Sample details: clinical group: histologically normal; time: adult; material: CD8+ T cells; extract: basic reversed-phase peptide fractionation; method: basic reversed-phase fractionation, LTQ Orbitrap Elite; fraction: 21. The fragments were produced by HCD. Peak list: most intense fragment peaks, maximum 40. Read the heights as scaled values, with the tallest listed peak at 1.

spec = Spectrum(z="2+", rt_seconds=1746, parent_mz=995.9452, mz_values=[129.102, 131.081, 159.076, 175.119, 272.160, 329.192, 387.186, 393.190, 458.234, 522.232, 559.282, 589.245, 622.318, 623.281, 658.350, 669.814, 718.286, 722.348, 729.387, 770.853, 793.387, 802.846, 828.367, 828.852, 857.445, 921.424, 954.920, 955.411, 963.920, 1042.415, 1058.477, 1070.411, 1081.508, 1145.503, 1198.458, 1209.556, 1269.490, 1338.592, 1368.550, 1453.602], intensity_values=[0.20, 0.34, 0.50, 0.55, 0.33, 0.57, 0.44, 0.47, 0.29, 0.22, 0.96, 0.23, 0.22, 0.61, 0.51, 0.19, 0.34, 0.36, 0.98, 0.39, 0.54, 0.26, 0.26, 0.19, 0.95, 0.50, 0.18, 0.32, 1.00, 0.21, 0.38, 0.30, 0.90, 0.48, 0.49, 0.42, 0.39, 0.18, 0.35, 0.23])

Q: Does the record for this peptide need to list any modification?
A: Yes, report oxidation on M17.

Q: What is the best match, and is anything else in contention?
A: SALDSDEQSHQAVTEAM[+15.9949]R
Reliability: secure

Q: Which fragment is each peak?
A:
175.119: y1 +R
393.190: y3 +AM[+15.9949]
522.232: y4 +E
623.281: y5 +T
722.348: y6 +V
793.387: y7 +A
802.846: y14++
159.076: b2 +SA
272.160: b3 +L
387.186: b4 +D
589.245: b6 +SD
718.286: b7 +E
329.192: y3-CH4SO
458.234: y4-CH4SO
559.282: y5-CH4SO
658.350: y6-CH4SO
729.387: y7-CH4SO
857.445: y8-CH4SO
770.853: y14-CH4SO++
131.081: a2

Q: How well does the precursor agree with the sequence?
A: The mass error is +3.0 ppm, as the calculated m/z is 995.9422.